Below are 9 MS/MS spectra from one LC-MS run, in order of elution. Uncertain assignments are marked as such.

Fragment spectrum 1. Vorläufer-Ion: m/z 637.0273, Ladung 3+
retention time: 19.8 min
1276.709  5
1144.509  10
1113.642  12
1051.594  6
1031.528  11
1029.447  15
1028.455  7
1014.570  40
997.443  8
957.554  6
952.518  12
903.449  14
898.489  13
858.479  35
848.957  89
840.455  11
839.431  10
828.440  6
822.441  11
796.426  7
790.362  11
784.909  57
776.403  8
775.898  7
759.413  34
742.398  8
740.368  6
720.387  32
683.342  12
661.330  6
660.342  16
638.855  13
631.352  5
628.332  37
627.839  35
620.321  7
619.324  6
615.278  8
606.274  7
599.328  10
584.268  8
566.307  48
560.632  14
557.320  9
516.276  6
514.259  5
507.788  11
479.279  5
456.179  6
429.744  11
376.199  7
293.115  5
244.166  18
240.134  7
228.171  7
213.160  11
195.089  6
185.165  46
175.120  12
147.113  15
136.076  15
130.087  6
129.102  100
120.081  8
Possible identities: {"IVKEYYVGVVVNRNEK": "almost certain"}
Annotation: y1 (147.113), y5 (660.342), y6 (759.413), y7 (858.479), y7++ (429.744), y8 (957.554), y8++ (479.279), y9 (1014.570), y9++ (507.788), y10 (1113.642), y10++ (557.320), y11 (1276.709), y11++ (638.855), y12++ (720.387), y13++ (784.909), y14++ (848.957), y14+++ (566.307), y15++ (898.489), y15+++ (599.328), b2 (213.160), b6 (796.426), b8 (952.518), b9 (1051.594), y1-H2O (129.102), y1-NH3 (130.087), y13-H2O++ (775.898), y13-NH3++ (776.403), a2 (185.165), p-NH3+++ (631.352), VK internal (228.171), EY internal (293.115), EYY internal (456.179), imm(Y) (136.076)

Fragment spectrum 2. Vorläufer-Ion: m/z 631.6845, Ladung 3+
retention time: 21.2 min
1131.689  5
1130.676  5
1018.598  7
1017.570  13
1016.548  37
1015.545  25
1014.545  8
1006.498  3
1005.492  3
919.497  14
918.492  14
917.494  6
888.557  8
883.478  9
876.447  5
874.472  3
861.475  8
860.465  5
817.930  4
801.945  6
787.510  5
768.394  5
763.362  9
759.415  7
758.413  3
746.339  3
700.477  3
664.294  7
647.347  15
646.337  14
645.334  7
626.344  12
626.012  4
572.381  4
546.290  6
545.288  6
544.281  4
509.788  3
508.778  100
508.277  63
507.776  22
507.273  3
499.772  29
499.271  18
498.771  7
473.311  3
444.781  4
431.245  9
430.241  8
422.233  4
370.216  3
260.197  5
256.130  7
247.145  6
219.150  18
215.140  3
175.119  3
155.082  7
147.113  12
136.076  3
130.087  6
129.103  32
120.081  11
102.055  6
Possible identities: {"KYENEVLETSKVNVLK": "highly likely"}
Annotation: y1 (147.113), y2 (260.197), y4 (473.311), y5 (572.381), y6 (700.477), y7 (787.510), y8 (888.557), y8++ (444.781), y10 (1130.676), b5 (664.294), b6 (763.362), b7 (876.447), b8 (1005.492), y1-H2O (129.103), y1-NH3 (130.087), y15-NH3++ (874.472), b6-NH3 (746.339), p-NH3+++ (626.012), imm(E) (102.055), imm(Y) (136.076), b8 isotope (1006.498)
Likely also present: FVPGTLTNPSAR [z=2] - y1 (175.119), b2 (247.145), y4 (430.241), y5 (544.281), y6 (645.334), y7 (758.413)

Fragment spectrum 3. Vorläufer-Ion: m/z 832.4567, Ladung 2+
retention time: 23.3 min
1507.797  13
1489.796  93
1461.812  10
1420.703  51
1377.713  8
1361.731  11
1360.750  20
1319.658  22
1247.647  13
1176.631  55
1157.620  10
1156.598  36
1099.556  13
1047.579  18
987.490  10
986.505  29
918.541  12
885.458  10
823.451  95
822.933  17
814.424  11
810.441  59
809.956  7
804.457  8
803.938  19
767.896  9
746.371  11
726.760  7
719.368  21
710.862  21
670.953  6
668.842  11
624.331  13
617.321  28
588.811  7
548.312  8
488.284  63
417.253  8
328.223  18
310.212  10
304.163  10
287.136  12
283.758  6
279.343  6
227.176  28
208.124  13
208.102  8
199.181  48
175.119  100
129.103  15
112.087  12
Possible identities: {"IITYGLTREEAIER": "almost certain"}
Annotation: y1 (175.119), y2 (304.163), y3 (417.253), y4 (488.284), y5 (617.321), y6 (746.371), y11++ (668.842), y12++ (719.368), b2 (227.176), b3 (328.223), b5 (548.312), b8 (918.541), b9 (1047.579), b10 (1176.631), b10++ (588.811), b11 (1247.647), b11++ (624.331), b12 (1360.750), b13 (1489.796), y2-NH3 (287.136), y7-NH3 (885.458), y8-NH3 (986.505), y9-NH3 (1099.556), y10-NH3 (1156.598), y11-NH3 (1319.658), y12-NH3 (1420.703), y12-NH3++ (710.862), b3-H2O (310.212), a2 (199.181), p-H2O++ (823.451), imm(R-NH3) (112.087)

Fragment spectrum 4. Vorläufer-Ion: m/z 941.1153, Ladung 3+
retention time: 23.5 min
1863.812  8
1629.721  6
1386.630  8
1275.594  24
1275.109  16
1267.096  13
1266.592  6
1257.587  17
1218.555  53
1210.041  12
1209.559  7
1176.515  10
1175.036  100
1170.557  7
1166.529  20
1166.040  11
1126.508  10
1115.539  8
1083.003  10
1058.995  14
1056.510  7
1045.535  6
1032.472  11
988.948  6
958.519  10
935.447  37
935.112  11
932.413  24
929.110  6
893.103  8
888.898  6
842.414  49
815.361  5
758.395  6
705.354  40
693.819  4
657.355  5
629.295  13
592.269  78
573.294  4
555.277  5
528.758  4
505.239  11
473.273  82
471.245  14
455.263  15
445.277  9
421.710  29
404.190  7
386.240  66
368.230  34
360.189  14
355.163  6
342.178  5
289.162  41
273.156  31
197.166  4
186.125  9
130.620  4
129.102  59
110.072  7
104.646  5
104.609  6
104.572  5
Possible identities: {"SGKLSPSTSISFNEESNDVHISTDGGR": "almost certain"}
Annotation: y3 (289.162), y4 (404.190), y5 (505.239), y6 (592.269), y7 (705.354), y8 (842.414), y8++ (421.710), y9++ (471.245), y10 (1056.510), y10++ (528.758), y11 (1170.557), y12 (1257.587), y12++ (629.295), y13 (1386.630), y13++ (693.819), y15 (1629.721), y15++ (815.361), y16++ (888.898), y17 (1863.812), y17++ (932.413), y18++ (988.948), y19++ (1032.472), y20++ (1083.003), y21++ (1126.508), y22++ (1175.036), y23++ (1218.555), y25+++ (893.103), b3 (273.156), b4 (386.240), b5 (473.273), b7 (657.355), b10 (958.519), b20++ (1058.995), b21++ (1115.539), b24++ (1267.096), y22-H2O++ (1166.040), y22-NH3++ (1166.529), y23-NH3++ (1210.041), y24-NH3++ (1266.592), b4-H2O (368.230), b5-H2O (455.263), a5 (445.277), p-H2O+++ (935.112), p-NH3+++ (935.447), GK internal (186.125), imm(H) (110.072)

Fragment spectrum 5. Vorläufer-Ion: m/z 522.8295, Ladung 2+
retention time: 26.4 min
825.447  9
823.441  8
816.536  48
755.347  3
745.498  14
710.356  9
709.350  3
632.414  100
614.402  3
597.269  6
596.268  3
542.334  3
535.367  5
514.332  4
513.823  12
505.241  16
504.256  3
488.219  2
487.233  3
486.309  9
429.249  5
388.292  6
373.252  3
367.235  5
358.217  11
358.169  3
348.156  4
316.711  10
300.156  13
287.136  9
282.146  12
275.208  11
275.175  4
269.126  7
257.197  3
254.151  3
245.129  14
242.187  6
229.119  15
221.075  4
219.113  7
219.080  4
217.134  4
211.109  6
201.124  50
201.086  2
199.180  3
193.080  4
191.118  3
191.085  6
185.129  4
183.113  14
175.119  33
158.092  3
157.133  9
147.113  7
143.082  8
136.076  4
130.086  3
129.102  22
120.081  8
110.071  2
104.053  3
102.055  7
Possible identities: {"EVALPFIKK": "almost certain"}
Annotation: y1 (147.113), y2 (275.208), y3 (388.292), y5 (632.414), y5++ (316.711), y6 (745.498), y6++ (373.252), y7 (816.536), b2 (229.119), b3 (300.156), y1-H2O (129.102), y1-NH3 (130.086), y2-H2O (257.197), b2-H2O (211.109), b3-H2O (282.146), a1 (102.055), a2 (201.124), p-H2O++ (513.823), AL-CO internal (157.133), AL internal (185.129), PF-CO internal (217.134), IK internal (242.187), PF internal (245.129), ALPF internal (429.249), PFIK internal (486.309), imm(F) (120.081)

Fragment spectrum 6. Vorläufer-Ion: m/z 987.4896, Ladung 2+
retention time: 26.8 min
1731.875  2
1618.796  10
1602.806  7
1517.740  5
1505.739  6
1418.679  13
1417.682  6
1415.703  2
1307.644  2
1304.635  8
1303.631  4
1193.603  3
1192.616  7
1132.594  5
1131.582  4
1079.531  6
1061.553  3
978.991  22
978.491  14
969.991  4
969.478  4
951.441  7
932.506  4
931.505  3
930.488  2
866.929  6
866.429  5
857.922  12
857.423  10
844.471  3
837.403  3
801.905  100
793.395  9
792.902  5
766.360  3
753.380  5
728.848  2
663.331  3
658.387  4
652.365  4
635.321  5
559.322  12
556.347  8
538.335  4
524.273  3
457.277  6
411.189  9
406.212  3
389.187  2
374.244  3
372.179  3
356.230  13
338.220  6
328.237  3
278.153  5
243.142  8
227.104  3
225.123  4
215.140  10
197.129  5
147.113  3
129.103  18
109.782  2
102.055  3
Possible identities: {"EIEPPTDIKNAMTQQMK": "almost certain"}
Annotation: y1 (147.113), y2 (278.153), y3 (406.212), y5 (635.321), y6 (766.360), y7 (837.403), y8 (951.441), y9 (1079.531), y10 (1192.616), y11 (1307.644), y13 (1505.739), y13++ (753.380), y14 (1602.806), y14++ (801.905), y15++ (866.429), b3 (372.179), y1-H2O (129.103), y3-NH3 (389.187), y14-H2O++ (792.902), y14-NH3++ (793.395), y15-H2O++ (857.423), y15-NH3++ (857.922), b2-H2O (225.123), a1 (102.055), a2 (215.140), p-H2O++ (978.491), p-NH3++ (978.991), EP internal (227.104), PPTD internal (411.189), PPTDI internal (524.273), PPTDIK internal (652.365), y15++ isotope (866.929)
Likely also present: GGKITVNGDAESWVGQNLK [z=2] - b4 (356.230), y3 (374.244), b5 (457.277), b6 (556.347), y5 (559.322), y6 (658.387), y7 (844.471), y8 (931.505), y10 (1131.582), y12 (1303.631), y13 (1417.682)

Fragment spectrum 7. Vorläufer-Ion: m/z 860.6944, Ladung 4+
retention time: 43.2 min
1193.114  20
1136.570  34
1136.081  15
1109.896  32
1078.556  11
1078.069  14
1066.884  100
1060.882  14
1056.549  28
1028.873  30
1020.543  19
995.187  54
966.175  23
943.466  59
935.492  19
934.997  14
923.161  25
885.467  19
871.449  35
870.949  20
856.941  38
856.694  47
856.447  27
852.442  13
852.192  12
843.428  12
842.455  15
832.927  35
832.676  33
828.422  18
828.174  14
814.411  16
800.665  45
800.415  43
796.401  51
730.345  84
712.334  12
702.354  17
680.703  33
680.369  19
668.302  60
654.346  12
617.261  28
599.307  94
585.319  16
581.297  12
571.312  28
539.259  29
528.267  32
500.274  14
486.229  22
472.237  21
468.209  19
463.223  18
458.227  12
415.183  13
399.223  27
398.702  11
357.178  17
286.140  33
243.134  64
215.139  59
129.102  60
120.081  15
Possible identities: {"IENTSELEKELDGLKIDDVEIIFKESGGYR": "highly likely"}
Annotation: y5 (539.259), y6 (668.302), y7 (796.401), y7++ (398.702), y8 (943.466), y8++ (472.237), y9 (1056.549), y10++ (585.319), y14++ (814.411), y15++ (870.949), y16++ (934.997), y18+++ (680.369), b2 (243.134), b3 (357.178), b4 (458.227), b20++ (1136.081), a2 (215.139), p-NH3++++ (856.447), LDG internal (286.140), LDGL internal (399.223), ELDG internal (415.183), ELEK internal (500.274), imm(F) (120.081), y18+++ isotope (680.703), p-NH3++++ isotope (856.694), p-NH3++++ 2nd isotope (856.941), y15++ isotope (871.449), y16++ isotope (935.492)

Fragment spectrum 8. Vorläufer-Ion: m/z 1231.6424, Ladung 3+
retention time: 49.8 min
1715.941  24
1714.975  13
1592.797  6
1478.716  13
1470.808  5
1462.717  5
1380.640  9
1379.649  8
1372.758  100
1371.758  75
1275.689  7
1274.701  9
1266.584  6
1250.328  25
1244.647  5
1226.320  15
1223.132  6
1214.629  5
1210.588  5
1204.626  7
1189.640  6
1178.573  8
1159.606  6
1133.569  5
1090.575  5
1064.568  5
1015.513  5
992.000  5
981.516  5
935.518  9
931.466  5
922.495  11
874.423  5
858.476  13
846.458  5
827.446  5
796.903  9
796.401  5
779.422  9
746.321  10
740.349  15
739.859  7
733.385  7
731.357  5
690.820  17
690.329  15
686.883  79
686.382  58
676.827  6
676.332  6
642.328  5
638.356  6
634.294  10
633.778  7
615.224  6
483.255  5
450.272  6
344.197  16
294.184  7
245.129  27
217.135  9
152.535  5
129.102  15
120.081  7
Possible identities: {"DGTETELKYDNLVLATGGTPFVPPIEGVTLDGVFK": "about even", "DGTETEIKYDNLVLATGGTPFVPPIEGVTLDGVFK": "about even"}
Annotation under the best match: y2 (294.184), y4 (450.272), y7 (779.422), y9 (935.518), y10 (1064.568), y12 (1274.701), y13 (1371.758), y13++ (686.382), y14 (1470.808), y16 (1714.975), b7 (746.321), b8 (874.423), b11++ (633.778), b12 (1379.649), b12++ (690.329), b13 (1478.716), b13++ (739.859), b14++ (796.401), y1-H2O (129.102), b6-H2O (615.224), PFV internal (344.197), imm(F) (120.081), y13++ isotope (686.883), b14++ isotope (796.903), y13 isotope (1372.758)

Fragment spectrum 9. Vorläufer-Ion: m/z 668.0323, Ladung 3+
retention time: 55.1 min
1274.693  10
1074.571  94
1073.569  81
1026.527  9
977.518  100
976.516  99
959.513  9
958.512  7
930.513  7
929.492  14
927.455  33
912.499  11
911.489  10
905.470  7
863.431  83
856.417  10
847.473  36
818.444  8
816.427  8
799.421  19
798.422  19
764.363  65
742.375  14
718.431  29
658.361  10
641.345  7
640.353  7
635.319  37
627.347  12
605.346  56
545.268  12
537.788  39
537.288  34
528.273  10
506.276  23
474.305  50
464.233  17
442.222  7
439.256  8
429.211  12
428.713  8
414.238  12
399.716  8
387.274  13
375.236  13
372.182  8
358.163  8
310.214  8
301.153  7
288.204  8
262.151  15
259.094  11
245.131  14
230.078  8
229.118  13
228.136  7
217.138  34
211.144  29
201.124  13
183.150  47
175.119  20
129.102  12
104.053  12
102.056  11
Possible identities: {"MLSVNLASLPIVEEMISR": "almost certain"}
Annotation: y1 (175.119), y2 (262.151), y3 (375.236), y4 (506.276), y5 (635.319), y6 (764.363), y7 (863.431), y8 (976.516), y9 (1073.569), y9++ (537.288), b2 (245.131), b6 (658.361), b8 (816.427), y8-H2O (958.512), b6-H2O (640.353), b8-H2O (798.422), a2 (217.138), LP-CO internal (183.150), LS internal (201.124), LP internal (211.144), NL internal (228.136), VE internal (229.118), EE internal (259.094), SVN internal (301.153), PIV internal (310.214), VEE internal (358.163), LSVN internal (414.238), PIVE internal (439.256), imm(E) (102.056), imm(M) (104.053), y9++ isotope (537.788), b8-H2O isotope (799.421), y8 isotope (977.518), y9 isotope (1074.571)

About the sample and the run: The study's record names Nitratidesulfovibrio vulgaris str. Hildenborough and Methanococcus maripaludis S2. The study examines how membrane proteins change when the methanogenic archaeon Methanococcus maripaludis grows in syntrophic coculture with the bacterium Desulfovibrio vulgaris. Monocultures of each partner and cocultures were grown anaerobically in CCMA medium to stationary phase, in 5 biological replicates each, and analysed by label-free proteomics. Proteolysis: trypsin. The instrument was Orbitrap Exploris 480, and the fragmentation method was HCD.